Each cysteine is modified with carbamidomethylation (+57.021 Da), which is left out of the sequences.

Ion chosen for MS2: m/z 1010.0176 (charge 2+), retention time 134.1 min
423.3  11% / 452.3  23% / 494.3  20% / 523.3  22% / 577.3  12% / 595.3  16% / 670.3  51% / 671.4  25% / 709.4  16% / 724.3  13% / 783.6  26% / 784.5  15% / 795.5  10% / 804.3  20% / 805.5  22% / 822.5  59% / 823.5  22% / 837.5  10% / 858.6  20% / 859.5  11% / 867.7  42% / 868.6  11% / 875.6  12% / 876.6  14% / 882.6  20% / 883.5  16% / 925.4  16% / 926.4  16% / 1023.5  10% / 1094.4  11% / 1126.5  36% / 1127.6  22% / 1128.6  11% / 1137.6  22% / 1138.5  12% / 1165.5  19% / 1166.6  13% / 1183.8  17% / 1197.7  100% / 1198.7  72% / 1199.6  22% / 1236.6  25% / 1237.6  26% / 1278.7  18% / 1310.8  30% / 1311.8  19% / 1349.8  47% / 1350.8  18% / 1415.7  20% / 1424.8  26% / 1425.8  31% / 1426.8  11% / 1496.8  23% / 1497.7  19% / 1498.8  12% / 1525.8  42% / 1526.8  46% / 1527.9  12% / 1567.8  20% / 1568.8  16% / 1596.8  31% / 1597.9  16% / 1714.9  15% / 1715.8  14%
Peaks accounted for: 452.3 y4; 523.3 y5 +A; 670.3 y6 +F; 783.6 y7 +I; 882.6 y8 +V; 1126.5 y10 +ED; 1197.7 y11 +A; 1310.8 y12 +I; 1424.8 y13 +N; 1525.8 y14 +T; 1596.8 y15 +A; 867.7 y16^2+ +H; 423.3 b4; 494.3 b5 +A; 595.3 b6 +T; 709.4 b7 +N; 822.5 b8 +I; 1137.6 b11 +AED; 1236.6 b12 +V; 1349.8 b13 +I; 1496.8 b14 +F; 1567.8 b15 +A; 1714.9 b16 +F; 577.3 b6-H2O; 804.3 b8-H2O; 805.5 b8-NH3; 875.6 b9-H2O; 671.4 y6 isotope; 784.5 y7 isotope; 823.5 b8 isotope; 1127.6 y10 isotope; 1138.5 b11 isotope; 1198.7 y11 isotope; 1311.8 y12 isotope; 1350.8 b13 isotope; 1497.7 b14 isotope; 1526.8 y14 isotope; 1568.8 b15 isotope; 1597.9 y15 isotope; 1715.8 b16 isotope
Candidate peptides:
- LGDHATNIAEDVIFAFTGK (99%)
Calculated monoisotopic mass: 2018.0109 Da
Precursor mass error: +4.8 ppm
Intensity explained: 75%
Bond coverage: 13 of 18
Observed mass: 2018.021 Da

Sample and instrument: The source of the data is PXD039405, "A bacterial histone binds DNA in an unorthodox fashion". The sample: organism: Bdellovibrio bacteriovorus; material: cells; extract: sucrose gradient top fraction (soluble cytosolic proteins); method: LTQ Orbitrap Velos, CID, 120 min stepped gradient. The protease used was trypsin. For these spectra the fragmentation method was CID. Low-resolution MS/MS; allow 0.5 m/z on fragment masses.